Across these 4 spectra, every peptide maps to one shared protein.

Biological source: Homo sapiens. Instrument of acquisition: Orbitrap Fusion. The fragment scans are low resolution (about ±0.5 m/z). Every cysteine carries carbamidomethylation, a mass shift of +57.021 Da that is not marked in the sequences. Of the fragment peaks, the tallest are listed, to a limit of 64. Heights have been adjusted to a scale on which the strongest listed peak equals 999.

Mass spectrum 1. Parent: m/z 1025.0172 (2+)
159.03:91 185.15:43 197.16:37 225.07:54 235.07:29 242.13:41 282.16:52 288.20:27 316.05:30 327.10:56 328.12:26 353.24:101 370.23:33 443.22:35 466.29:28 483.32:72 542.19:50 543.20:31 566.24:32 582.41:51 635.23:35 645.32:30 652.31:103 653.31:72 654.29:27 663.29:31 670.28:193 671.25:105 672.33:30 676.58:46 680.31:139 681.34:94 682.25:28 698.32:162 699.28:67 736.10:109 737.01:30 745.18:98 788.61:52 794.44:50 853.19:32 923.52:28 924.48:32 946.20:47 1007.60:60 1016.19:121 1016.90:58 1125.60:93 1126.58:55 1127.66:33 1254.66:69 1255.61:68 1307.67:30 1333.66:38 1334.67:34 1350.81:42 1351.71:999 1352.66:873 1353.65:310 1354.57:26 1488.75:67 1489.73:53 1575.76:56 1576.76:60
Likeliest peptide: GTWESHPETTELVVLQGR[Label:13C(6)15N(4)]
Posterior probability: 99%
Marked peaks:
y1	185.15
y2-NH3	225.07
y2	242.13
b3-H2O	327.10
y3-NH3	353.24
y3	370.23
y4-NH3	466.29
y4	483.32
y5	582.41
y6-H2O	663.29
a6	670.28
y12 2+	676.58
b6-H2O	680.31
y6	681.34
y6 13C	682.25
b6	698.32
b6 13C	699.28
y13-H2O 2+	736.10
y13 2+	745.18
y14 2+	788.61
y7	794.44
y8	923.52
b8	924.48
y9-NH3	1007.60
p-H2O 2+	1016.19
y10	1125.60
y11	1254.66
y12-H2O	1333.66
y12	1351.71
y12 13C	1352.66
y13	1488.75
y13 13C	1489.73
y14	1575.76
y14 13C	1576.76

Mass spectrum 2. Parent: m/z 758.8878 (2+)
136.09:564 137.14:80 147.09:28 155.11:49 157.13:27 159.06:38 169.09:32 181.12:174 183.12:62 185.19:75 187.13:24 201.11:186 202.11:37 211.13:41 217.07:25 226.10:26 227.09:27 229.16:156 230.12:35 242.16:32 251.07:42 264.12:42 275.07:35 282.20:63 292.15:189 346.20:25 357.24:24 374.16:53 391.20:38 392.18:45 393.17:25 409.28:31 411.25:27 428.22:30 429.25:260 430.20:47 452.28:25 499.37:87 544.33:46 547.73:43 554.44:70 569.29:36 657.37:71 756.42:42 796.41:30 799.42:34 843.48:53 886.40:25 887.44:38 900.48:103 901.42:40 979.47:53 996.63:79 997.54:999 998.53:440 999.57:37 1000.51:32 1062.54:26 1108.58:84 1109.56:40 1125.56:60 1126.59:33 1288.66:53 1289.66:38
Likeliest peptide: EVYQPGSVLDFPR[Label:13C(6)15N(4)]
Posterior probability: 99%
Marked peaks:
imm(Y)	136.09
y1	185.19
a2	201.11
b2-H2O	211.13
b2	229.16
y2-H2O	264.12
y2	282.20
b3-H2O	374.16
b3	392.18
y3-H2O	411.25
y3	429.25
y3 13C	430.20
y9 2+	499.37
y4	544.33
y5	657.37
y6	756.42
y8	900.48
y8 13C	901.42
y9-H2O	979.47
y9	997.54
y9 13C	998.53
y10-NH3	1108.58
y10-NH3 13C	1109.56
y10	1125.56
y10 13C	1126.59
y11	1288.66
y11 13C	1289.66

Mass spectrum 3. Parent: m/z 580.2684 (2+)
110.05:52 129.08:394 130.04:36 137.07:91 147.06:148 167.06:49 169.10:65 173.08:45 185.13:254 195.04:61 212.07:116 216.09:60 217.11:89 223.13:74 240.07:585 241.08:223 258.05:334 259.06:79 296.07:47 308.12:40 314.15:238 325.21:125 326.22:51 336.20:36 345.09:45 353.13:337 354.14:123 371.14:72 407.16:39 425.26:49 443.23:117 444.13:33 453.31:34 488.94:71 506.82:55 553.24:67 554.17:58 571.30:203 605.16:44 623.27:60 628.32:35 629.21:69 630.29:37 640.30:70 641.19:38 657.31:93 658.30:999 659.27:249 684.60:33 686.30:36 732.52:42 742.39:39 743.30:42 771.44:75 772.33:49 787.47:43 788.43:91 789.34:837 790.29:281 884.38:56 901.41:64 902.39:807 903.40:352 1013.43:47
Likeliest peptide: EQLMSQEER[Label:13C(6)15N(4)]
Posterior probability: 99%
Marked peaks:
y1-H2O	167.06
y1	185.13
b2-H2O	240.07
b2	258.05
y2-H2O	296.07
y2	314.15
b3-H2O	353.13
b3	371.14
y3-H2O	425.26
y3	443.23
y3 13C	444.13
y4-H2O	553.24
y5-H2O	640.30
y5	658.30
y5 13C	659.27
y6	789.34
y6 13C	790.29
y7-H2O	884.38
y7	902.39
y7 13C	903.40
y8-NH3	1013.43

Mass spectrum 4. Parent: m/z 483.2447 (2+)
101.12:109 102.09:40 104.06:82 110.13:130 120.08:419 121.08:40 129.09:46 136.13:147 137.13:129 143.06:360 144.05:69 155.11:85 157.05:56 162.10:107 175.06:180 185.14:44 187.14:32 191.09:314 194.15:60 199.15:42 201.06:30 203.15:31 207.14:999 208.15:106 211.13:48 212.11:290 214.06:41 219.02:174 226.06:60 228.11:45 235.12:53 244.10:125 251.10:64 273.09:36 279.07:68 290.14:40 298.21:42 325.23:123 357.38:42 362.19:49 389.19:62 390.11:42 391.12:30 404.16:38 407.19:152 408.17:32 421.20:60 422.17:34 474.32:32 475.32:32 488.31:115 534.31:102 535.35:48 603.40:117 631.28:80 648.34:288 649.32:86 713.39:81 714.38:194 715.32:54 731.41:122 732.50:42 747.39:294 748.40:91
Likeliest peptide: SFQDYLGK[Label:13C(6)15N(2)]
Posterior probability: 99%
Marked peaks:
imm(F)	120.08
imm(Y)	136.13
y1	155.11
y2-H2O	194.15
a2	207.14
y2	212.11
b2	235.12
y3	325.23
y4	488.31
y5	603.40
y6-H2O	713.39
y6-NH3	714.38
y6-NH3 13C	715.32
y6	731.41
y6 13C	732.50

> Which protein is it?
Guanine nucleotide-binding protein-like 1 (GNL1, P36915).

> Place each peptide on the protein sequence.
EVYQPGSVLDFPR (119-131), EQLMSQEER (142-150), SFQDYLGK (151-158), GTWESHPETTELVVLQGR (528-545).

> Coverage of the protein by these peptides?
They cover 48 of 607 residues (8%).